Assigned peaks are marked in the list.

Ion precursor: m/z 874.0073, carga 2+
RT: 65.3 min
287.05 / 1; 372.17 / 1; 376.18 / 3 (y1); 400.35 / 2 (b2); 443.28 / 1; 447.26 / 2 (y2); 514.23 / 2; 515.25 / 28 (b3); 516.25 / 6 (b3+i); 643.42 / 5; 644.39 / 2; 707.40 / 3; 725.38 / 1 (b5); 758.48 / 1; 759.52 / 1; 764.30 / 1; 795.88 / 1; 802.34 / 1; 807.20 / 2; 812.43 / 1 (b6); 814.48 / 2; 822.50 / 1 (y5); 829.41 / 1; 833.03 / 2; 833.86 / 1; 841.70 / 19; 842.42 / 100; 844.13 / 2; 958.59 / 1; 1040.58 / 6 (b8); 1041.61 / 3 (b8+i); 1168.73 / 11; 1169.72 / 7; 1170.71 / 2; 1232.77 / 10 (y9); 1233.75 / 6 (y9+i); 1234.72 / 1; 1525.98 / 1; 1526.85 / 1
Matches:
#1 [TMT6plex]-GIDPLSLDM[Oxidation]LAK[TMT6plex]: almost certain
Modified residues: a TMT 6/10/11-plex tag on the N-terminus, oxidation on M9 and a TMT 6/10/11-plex tag on K12 | Chemical formula: C72[13C]8H137N15[15N]2O23S | Calculated mass: 1746.0003 Da | Mass error: -0.1 ppm | Cleavages seen: 8 of 11 | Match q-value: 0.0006 | Protein: CCT-zeta (PECAL_3P24470, A0A8J2SSU4) | Position in protein: 328-339 | Protein's organism: Pelagomonas calceolata | Observed mass: 1746.000 Da

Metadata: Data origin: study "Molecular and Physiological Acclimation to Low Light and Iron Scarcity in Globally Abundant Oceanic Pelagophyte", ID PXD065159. The sample is from Pelagomonas calceolata. Recorded for this sample: strain: CCMP1756; material: cells; medium: Aquil synthetic seawater; mixed conditions: iron replete, deplete and resupply at high and low light, day and night, plus pooled reference; fraction: 4. Protease: trypsin. Precursors were fragmented using CID; instrument: LTQ Orbitrap Velos. Fragment m/z values are accurate only to about 0.5.